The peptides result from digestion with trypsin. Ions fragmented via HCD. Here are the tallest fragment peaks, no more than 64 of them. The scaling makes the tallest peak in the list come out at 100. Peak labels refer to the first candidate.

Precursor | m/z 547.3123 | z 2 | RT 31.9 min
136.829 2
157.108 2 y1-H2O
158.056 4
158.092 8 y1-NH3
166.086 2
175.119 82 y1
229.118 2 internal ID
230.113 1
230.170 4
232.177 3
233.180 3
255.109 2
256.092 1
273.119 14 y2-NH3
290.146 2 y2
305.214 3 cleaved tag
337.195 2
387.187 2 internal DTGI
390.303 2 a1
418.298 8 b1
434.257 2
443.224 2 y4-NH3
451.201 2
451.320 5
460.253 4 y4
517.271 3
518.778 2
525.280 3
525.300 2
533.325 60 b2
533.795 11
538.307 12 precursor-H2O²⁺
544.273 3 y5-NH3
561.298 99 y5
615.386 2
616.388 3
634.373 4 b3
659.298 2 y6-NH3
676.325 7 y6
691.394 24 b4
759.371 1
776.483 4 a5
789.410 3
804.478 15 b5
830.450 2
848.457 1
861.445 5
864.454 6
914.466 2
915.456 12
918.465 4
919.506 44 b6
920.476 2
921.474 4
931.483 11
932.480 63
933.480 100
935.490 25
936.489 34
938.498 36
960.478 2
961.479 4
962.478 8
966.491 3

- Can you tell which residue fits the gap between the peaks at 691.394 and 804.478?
  Between the peaks lies a gap of 113.084, matching leucine or isoleucine (L/I), for which the residue mass is 113.084.

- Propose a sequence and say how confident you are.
    (tmtpro)-LDTGIDR (very high)

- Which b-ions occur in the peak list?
  b1, b2, b3, b4, b5 and b6.

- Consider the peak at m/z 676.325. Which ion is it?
  m/z 676.325 = y6; the last 6 residues (DTGIDR), charge 1+.

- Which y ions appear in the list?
  y1, y2, y4, y5 and y6.